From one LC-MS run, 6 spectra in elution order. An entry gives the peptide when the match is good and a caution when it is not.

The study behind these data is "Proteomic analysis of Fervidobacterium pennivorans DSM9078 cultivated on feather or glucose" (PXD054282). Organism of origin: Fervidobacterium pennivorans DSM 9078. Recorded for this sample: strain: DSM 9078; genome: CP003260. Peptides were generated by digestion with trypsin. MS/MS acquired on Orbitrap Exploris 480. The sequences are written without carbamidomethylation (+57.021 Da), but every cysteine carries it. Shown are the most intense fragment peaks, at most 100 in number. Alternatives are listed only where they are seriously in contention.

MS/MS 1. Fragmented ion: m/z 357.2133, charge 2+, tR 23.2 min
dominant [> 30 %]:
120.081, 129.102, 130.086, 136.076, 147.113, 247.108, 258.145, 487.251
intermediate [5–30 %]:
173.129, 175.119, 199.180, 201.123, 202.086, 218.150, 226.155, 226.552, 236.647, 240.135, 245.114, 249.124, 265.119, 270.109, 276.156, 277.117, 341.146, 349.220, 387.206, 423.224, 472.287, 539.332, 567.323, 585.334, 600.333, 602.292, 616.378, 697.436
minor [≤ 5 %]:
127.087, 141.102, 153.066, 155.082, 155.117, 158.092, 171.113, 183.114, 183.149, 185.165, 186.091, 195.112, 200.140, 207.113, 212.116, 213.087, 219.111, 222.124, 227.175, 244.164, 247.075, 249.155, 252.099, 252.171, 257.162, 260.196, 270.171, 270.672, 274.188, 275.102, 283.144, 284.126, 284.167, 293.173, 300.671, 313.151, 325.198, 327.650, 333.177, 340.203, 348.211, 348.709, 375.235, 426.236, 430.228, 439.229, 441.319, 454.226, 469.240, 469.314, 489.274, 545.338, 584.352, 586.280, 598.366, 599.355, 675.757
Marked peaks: {"129.10": "y1-18", "130.09": "y1-17", "147.11": "y1", "199.18": "a2", "200.14": "y2-18", "201.12": "y2-17", "218.15": "y2", "227.18": "b2", "270.11": "int GPD", "284.13": "int PDA", "300.67": "y6^2+", "333.18": "y3", "341.15": "int GPDA", "348.21": "precursor-18^2+", "430.23": "y4", "469.24": "y5-18", "487.25": "y5", "600.33": "y6"}
Proposed peptide: LLGPDAK 0.95
Chemical formula: C32H56N8O10
Matched intensity: 34%
Backbone bonds with an ion: 6 of 6
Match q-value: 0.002
Source protein: Permease (Ferpe_0572, H9UB12)
Position in protein: 73-79
Protein's organism: Fervidobacterium pennivorans

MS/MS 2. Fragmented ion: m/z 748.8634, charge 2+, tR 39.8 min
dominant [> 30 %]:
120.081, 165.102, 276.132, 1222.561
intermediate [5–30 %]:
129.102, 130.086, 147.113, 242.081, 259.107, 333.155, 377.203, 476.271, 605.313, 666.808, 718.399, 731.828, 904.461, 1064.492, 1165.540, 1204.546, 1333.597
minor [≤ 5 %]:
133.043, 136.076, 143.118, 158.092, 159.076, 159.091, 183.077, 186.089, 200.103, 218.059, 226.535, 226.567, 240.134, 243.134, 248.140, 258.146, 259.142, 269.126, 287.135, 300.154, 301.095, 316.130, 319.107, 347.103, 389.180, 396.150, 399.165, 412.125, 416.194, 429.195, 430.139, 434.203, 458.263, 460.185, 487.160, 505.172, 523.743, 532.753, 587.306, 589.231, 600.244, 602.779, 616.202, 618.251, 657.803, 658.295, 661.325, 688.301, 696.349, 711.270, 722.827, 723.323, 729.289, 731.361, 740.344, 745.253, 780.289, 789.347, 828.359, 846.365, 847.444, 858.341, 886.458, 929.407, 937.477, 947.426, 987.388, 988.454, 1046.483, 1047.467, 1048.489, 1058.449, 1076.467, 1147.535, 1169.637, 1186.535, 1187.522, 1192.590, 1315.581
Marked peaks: no assignments
Proposed peptide: none found
A peptide near this m/z would explain some peaks: FQGTCGEIEVTEK [z=2] - y1 147.11, b2 276.13, b3 333.16, y3 377.20, b4 434.20, y4 476.27, y5 605.31, y6 718.40, y7 847.44, y8 904.46, y9 1064.49, y10 1165.54, y11 1222.56

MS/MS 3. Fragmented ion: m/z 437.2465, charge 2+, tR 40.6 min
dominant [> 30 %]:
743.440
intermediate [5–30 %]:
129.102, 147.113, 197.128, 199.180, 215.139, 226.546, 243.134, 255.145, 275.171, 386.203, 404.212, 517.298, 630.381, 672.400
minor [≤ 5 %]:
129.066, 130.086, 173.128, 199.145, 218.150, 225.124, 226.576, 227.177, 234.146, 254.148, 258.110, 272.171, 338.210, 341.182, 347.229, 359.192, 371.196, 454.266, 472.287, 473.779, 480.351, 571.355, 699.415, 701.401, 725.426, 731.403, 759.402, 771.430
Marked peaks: no assignments
Proposed peptide: none found

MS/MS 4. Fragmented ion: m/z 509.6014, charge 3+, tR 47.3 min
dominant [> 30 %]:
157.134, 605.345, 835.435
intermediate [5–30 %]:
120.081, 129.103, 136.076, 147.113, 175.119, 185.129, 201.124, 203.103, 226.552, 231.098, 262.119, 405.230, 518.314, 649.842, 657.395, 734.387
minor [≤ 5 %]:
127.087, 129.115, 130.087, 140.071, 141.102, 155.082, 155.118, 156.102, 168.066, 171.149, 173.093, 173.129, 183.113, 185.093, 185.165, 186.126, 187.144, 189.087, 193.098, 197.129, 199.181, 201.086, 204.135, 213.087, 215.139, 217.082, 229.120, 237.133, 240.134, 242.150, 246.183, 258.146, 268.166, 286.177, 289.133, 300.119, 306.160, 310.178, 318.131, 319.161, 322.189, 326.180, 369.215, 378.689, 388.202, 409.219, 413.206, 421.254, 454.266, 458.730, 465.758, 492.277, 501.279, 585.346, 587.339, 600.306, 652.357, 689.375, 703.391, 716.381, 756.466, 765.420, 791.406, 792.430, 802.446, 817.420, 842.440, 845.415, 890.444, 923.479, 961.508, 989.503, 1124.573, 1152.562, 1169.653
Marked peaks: {"120.08": "imm. F", "129.10": "y1-18", "129.12": "imm. R", "130.09": "y1-17", "136.08": "imm. Y", "147.11": "y1", "201.12": "a2", "229.12": "b2", "310.18": "y2", "600.31": "y9^2+", "649.84": "y10^2+"}
Proposed peptide: DIVVQREETFYK 0.40 / anything else 0.60

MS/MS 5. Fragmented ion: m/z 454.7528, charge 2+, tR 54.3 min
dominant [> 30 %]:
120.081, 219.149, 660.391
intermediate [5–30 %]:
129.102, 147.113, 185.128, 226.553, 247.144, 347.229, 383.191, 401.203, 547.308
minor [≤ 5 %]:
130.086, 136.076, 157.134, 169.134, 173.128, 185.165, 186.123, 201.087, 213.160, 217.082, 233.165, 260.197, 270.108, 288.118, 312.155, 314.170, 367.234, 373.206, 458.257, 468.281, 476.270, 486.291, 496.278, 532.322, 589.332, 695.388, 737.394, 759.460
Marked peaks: {"120.08": "imm. F", "136.08": "imm. Y", "186.12": "a2", "532.32": "y4", "695.39": "y5"}
Proposed peptide: NVYFIPR 0.30 / anything else 0.70
Further peaks fit a co-eluting peptide: FVLAESIK [z=2] - y1 147.11, b2 247.14, y2 260.20, y3 347.23, y4 476.27, y5 547.31, y6 660.39, y7 759.46

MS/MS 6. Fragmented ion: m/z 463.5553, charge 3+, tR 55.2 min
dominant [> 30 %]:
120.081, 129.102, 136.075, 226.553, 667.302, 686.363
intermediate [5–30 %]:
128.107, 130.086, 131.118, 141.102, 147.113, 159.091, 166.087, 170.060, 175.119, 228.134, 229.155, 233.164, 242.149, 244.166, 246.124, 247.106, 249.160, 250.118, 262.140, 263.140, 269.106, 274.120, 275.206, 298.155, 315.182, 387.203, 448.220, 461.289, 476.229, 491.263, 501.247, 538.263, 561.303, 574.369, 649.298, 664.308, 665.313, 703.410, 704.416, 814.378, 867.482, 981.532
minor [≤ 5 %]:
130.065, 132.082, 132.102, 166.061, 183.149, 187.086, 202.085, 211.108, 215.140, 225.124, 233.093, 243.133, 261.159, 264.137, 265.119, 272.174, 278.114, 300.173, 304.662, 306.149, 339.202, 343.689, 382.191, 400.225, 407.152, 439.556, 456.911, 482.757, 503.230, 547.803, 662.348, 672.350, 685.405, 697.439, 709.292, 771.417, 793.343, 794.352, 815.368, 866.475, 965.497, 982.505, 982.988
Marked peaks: {"129.10": "y1-18", "130.09": "y1-17", "147.11": "y1", "159.09": "imm. W", "262.14": "y2", "269.11": "b2", "382.19": "b3", "448.22": "y3", "561.30": "y4", "662.35": "y5", "709.29": "b6-18"}
Proposed peptide: MHLEDTTLWDK 0.90
Chemical formula: C61H93N15O20S
Matched intensity: 16%
Backbone bonds with an ion: 7 of 10
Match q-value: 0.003
Source protein: ABC-type dipeptide/oligopeptide/nickel transport system, permease component (Ferpe_1460, H9UDD6)
Position in protein: 540-550
Protein's organism: Fervidobacterium pennivorans